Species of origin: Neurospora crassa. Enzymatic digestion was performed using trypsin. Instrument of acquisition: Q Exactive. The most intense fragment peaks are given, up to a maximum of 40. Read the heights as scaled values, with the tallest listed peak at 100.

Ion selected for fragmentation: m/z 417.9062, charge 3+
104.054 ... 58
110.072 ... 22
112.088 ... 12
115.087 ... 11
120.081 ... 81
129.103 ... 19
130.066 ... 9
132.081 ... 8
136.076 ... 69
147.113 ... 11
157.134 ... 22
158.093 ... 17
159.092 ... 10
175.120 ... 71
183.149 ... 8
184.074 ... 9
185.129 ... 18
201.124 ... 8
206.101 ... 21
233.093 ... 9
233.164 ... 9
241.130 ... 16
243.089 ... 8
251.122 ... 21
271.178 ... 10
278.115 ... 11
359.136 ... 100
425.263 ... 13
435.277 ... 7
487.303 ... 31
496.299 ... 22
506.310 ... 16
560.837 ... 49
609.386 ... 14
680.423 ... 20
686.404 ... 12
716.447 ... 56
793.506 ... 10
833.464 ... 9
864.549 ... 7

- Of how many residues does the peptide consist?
  Length: 10 residues.

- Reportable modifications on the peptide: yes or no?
  No.

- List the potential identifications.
  1) MFTRPLAFLR - 99%

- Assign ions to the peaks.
  104.05 is imm. M, 112.09 is imm. R-17, 120.08 is imm. F, 157.13 is internal LA-28, 158.09 is y1-17, 175.12 is y1, 185.13 is internal LA, 251.12 is a2, 271.18 is y2-17, 435.28 is y3, 487.30 is y8(2+), 506.31 is y4, 560.84 is y9(2+), 716.45 is y6

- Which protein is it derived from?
  MYG1 protein (NCU03859, Q7RW75), residues 1 to 10.

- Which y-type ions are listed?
  y1, y3, y4, y6, y8 and y9.

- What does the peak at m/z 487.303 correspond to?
  m/z 487.303, ion y8(2+), the last 8 residues (TRPLAFLR), charge 2+.

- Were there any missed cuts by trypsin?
  Count: 0.